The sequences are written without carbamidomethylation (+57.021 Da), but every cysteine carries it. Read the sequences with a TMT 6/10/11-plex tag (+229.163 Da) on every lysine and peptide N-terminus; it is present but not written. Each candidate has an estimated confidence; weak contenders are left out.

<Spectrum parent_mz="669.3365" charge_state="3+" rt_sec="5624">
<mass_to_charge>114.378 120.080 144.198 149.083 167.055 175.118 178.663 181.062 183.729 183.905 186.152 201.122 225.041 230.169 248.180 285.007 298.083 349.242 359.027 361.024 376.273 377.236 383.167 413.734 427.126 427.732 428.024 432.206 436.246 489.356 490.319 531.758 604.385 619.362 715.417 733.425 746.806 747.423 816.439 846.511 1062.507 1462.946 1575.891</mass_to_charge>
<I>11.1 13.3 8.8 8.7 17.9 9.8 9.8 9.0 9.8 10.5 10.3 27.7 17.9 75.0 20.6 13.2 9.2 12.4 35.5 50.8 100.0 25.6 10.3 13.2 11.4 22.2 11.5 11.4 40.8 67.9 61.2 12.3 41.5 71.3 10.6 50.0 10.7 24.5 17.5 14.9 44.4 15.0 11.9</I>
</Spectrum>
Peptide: FLEQS(+79.97)MDIEDLK, 99%
PTMs: phosphorylation on S5 | Monoisotopic mass: 2004.9885 Da | Mass error: -0.4 ppm | Backbone bonds with an ion: 9 of 11 | Observed mass: 2004.988 Da | Residues whose order the peaks leave open: S5-D7
Peak assignments:
y1+ +K: 376.273
y2+ +L: 489.356
y3+ +D: 604.385
y4+ +E: 733.425
y5+ +I: 846.511
b1+ +F: 377.236
b2+ +L: 490.319
b3+ +E: 619.362
b4+ +Q: 747.423
y4-H2O+: 715.417
b5-H3PO4+: 816.439
b7-H3PO4+: 1062.507
a1+: 349.242
immonium F: 120.080
tag ion: 230.169

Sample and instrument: The sample derives from Homo sapiens. The protein sample was treated with trypsin for digestion. The peptides were measured on Q Exactive.